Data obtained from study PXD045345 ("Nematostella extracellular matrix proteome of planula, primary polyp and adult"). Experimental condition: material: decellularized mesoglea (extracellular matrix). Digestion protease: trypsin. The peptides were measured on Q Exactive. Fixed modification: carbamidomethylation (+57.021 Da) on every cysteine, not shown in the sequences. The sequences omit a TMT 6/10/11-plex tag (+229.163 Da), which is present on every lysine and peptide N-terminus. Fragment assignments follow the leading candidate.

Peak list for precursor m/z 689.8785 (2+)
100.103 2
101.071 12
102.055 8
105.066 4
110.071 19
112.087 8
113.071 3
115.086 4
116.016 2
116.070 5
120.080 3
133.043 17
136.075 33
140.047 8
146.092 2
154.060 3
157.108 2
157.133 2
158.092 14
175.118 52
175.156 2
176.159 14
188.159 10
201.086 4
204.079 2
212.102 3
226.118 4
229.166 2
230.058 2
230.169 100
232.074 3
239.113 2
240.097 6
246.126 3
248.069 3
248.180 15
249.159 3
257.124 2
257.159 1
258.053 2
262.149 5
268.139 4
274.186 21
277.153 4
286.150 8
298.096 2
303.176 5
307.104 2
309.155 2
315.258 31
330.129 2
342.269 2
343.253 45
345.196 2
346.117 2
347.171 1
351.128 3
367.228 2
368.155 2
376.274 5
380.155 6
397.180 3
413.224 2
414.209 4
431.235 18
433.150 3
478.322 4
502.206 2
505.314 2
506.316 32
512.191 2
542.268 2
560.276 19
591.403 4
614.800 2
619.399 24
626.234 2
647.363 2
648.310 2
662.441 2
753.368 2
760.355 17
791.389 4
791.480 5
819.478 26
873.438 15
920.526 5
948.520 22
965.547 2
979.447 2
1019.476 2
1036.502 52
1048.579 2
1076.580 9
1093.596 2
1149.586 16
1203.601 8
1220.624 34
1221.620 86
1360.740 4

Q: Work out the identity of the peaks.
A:
mz,ion
175.118,y1 +R
303.176,y2 +Q
431.235,y3 +Q
560.276,y4 +E
760.355,y6 +AE
873.438,y7 +I
1036.502,y8 +Y
343.253,b1 +I
506.316,b2 +Y
619.399,b3 +I
819.478,b5 +AE
948.520,b6 +E
1076.580,b7 +Q
157.108,y1-H2O
158.092,y1-NH3
286.150,y2-NH3
413.224,y3-H2O
414.209,y3-NH3
542.268,y4-H2O
1019.476,y8-NH3
315.258,a1
478.322,a2
591.403,a3
791.480,a5
920.526,a6
1048.579,a7
201.086,internal AE
249.159,internal YI-CO
257.124,internal QQ
277.153,internal YI
330.129,internal AEE
101.071,Q immonium
102.055,E immonium
112.087,R-NH3 immonium
136.075,Y immonium
230.169,tag ion

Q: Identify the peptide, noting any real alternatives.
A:
1. IYIAEEQQR - 99%

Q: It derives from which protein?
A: phosphatidylinositol-3,4-bisphosphate 4-phosphatase (NEMVEDRAFT_v1g239540, A7RN83), residues 365 to 373.

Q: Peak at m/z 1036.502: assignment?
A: The peak at m/z 1036.502 comes from y8, that is, the last 8 residues (YIAEEQQR), charge 1+.

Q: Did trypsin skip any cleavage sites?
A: Missed cleavages: none.

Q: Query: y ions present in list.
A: y1, y2, y3, y4, y6, y7 and y8.